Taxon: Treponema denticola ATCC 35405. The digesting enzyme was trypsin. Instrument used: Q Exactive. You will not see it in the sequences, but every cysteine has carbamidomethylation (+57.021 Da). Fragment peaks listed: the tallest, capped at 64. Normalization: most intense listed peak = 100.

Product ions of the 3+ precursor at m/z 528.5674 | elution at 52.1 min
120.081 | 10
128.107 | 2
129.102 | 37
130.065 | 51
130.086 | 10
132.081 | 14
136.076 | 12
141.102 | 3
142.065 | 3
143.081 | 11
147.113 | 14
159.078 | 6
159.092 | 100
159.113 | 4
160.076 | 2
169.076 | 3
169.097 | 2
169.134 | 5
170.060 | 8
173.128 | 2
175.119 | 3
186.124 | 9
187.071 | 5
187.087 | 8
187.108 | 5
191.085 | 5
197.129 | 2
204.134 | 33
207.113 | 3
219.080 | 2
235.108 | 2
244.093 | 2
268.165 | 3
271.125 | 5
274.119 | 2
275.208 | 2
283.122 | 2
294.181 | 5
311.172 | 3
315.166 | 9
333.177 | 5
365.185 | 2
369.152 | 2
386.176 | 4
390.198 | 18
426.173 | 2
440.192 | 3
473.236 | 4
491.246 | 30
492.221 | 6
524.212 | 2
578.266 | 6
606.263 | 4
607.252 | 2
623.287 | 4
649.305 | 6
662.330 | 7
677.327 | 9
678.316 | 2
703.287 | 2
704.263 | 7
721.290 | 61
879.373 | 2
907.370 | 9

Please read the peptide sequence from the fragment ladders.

The precursor appears at m/z 528.5674 with charge 3+; its neutral mass is 1582.680 Da.

y ladder from the C-terminus, baseline water + proton = 19.018:
y1 147.113: +128.095 = K
y2 204.134: +57.021 = G
y3 333.177: +129.043 = E
y4 390.198: +57.021 = G
y5 491.246: +101.048 = T
y6 677.327: +186.081 = W
Gap from the last y ion to MH+: 906.36 = a gap, left open

b ladder as read from the N-terminus, with a proton (1.007) as the base:
b 386.176: +385.169 = a gap, left open
b 606.263: +220.087 = a gap that may be G + Y (this step gives no order)
b 721.290: +115.027 = D
b 907.370: +186.080 = W

Partial sequence: <gap 385.169><gap 220.087>DWWTGEGK.

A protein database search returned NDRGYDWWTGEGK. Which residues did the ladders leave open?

385.169: NDR, 385.171 by calculation
220.087: GY, 220.085 by calculation
Total: 1582.680 Da calculated, 1582.680 Da from the precursor.

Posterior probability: 0.99
Fragment annotation: {"Imm-W": 159.092, "b6": 721.290, "y1-H2O": 129.102, "y2": 204.134, "y5": 491.246, "y4": 390.198, "y1": 147.113, "Imm-Y": 136.076, "y1-NH3": 130.086, "y3-H2O": 315.166, "b7": 907.370, "y6": 677.327, "y2-H2O": 186.124, "y4-NH3++": 187.087, "b6-NH3": 704.263, "int(TG)": 159.078, "int(DRGY)": 492.221, "a5": 578.266, "y2-NH3": 187.108, "int(GE)": 187.071, "y3": 333.177, "y5-H2O": 473.236, "b5": 606.263, "b3": 386.176, "b4-NH3": 426.173, "a7": 879.373, "int(GEG)": 244.093, "b3-NH3": 369.152}